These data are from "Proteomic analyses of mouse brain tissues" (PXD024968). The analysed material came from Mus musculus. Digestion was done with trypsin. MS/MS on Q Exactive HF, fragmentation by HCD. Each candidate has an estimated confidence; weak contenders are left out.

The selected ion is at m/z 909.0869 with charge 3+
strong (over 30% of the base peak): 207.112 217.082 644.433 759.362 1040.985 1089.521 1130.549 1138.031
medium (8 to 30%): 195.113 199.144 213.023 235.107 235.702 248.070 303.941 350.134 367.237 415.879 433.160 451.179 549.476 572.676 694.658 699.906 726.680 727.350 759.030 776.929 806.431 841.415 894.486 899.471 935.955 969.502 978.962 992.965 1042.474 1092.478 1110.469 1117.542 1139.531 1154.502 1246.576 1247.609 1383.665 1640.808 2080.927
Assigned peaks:
- y7+, 806.431
- y8+, 969.502
- y11+, 1383.665
- y13+, 1640.808
- y17++, 1040.985
- y18++, 1089.521
- y19++, 1138.031
- b2+, 235.107
- b3+, 350.134
- b4+, 451.179
- b20++, 1154.502
- a2+, 207.112
Candidate: SFDTPPPPMDEKHNYYTSISKDR (0.90)
PTMs: none | Formula: C120H177N31O40S | Precursor error: -3.7 ppm | Matched intensity: 35% | Cleavages seen: 10 of 22 | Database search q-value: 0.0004 | Protein: Phosphoglycerate mutase 2 (Pgam2, O70250) | Protein's organism: Mus musculus | Stretches of unproven order: S1-F2, P7-D10, E11-K12, H13-Y15, T17-S20, K21-R23